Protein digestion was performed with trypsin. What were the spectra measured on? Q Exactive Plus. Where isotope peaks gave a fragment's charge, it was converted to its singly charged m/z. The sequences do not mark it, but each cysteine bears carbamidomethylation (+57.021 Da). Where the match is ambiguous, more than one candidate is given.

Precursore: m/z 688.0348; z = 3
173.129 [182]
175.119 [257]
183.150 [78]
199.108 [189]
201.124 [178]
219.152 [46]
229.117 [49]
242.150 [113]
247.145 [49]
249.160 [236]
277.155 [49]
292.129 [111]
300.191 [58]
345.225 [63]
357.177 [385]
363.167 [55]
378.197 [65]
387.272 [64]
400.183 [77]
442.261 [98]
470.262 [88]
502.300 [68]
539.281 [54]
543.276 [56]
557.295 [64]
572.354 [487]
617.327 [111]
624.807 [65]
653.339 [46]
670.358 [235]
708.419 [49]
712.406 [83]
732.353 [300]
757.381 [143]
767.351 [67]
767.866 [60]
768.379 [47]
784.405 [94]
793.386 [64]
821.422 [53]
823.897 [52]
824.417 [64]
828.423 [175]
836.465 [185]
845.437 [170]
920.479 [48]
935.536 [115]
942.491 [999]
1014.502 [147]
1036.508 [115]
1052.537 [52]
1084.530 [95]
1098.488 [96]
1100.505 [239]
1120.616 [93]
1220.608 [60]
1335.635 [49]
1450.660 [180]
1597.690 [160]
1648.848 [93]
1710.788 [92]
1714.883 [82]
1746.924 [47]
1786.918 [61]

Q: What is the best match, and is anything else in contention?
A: SLVLSHAAGVGQPLDDDIVR
Match probability: 0.99

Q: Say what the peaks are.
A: 175.119 = y1 | 387.272 = y3 | 502.300 = y4 | 617.327 = y5 | 732.353 = y6 | 845.437 = y7 | 942.491 = y8 | 201.124 = b2 | 300.191 = b3 | 836.465 = b9 | 935.536 = b10 | 1120.616 = b12 | 1052.537 = y9-H2O | 173.129 = a2

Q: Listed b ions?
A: b2, b3, b9, b10 and b12.